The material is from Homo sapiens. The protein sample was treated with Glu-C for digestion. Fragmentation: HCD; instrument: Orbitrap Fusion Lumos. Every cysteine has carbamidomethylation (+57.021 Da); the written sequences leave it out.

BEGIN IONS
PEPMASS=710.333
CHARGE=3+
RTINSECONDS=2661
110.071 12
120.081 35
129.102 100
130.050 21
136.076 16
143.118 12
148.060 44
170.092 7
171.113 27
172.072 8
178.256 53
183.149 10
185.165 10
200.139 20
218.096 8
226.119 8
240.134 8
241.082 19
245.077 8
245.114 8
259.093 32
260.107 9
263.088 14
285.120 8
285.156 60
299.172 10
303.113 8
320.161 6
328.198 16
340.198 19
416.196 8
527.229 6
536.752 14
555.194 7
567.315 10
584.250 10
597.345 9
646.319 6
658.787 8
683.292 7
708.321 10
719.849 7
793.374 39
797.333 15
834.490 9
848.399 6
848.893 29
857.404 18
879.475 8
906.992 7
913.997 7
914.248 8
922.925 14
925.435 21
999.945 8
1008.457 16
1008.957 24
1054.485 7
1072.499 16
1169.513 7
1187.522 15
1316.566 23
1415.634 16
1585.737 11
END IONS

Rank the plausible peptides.
1) LGNMQGLVEDFKNKYEDE, 99%

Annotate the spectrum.
imm F at 120.081; y1-H2O at 130.050; imm Y at 136.076; a2 at 143.118; y1 at 148.060; b2 at 171.113; GN internal at 172.072; y2-H2O at 245.077; MQ internal at 260.107; y2 at 263.088; b3 at 285.156; QGL internal at 299.172; GNM internal at 303.113; b4 at 416.196; b5-NH3 at 527.229; y8^2 at 536.752; y4 at 555.194; b6-NH3 at 584.250; y10^2 at 658.787; y5 at 683.292; y11^2 at 708.321; y13^2 at 793.374; y6 at 797.333; y14-H2O^2 at 848.399; y14-NH3^2 at 848.893; y14^2 at 857.404; y15^2 at 922.925; y7 at 925.435; y17-NH3^2 at 999.945; y17^2 at 1008.457; y17^2 iso1 at 1008.957; y8-H2O at 1054.485; y8 at 1072.499; y9-H2O at 1169.513; y9 at 1187.522; y10 at 1316.566; y11 at 1415.634; y13 at 1585.737

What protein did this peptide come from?
Keratin, type II cytoskeletal 8 (KRT8, P05787), residues 165 to 182.

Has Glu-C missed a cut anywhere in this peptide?
2 skipped, after E9 and E16.

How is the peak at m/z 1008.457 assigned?
That's y17^2 at m/z 1008.457, in other words the last 17 residues (GNMQGLVEDFKNKYEDE), charge 2+.